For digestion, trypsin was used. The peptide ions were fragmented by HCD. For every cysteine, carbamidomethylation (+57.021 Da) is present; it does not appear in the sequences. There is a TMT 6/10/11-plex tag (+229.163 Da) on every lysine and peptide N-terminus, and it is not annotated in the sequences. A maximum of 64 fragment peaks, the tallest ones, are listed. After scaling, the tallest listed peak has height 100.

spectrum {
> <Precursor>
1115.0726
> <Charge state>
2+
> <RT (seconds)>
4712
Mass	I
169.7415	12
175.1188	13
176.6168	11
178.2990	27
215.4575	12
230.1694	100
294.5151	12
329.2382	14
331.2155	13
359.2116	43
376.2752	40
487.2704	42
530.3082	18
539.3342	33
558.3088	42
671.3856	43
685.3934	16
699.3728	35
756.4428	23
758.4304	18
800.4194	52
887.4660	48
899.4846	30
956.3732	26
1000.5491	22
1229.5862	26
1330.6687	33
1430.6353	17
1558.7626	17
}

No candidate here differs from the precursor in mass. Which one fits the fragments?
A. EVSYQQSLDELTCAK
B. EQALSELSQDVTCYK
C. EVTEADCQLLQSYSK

Select B (EQALSELSQDVTCYK). Counting the matched b and y ions gives 2 for A, 15 for B and 2 for C.

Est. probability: 99%
Fragment assignments:
m/z 230.1694: tag ion
m/z 331.2155: a(1)
m/z 359.2116: b(1)
m/z 376.2752: y(1)
m/z 487.2704: b(2)
m/z 530.3082: a(3)
m/z 539.3342: y(2)
m/z 558.3088: b(3)
m/z 671.3856: b(4)
m/z 699.3728: y(3)
m/z 758.4304: b(5)
m/z 800.4194: y(4)
m/z 887.4660: b(6)
m/z 899.4846: y(5)
m/z 1000.5491: b(7)
m/z 1229.5862: y(8)
m/z 1330.6687: b(10)
m/z 1558.7626: y(11)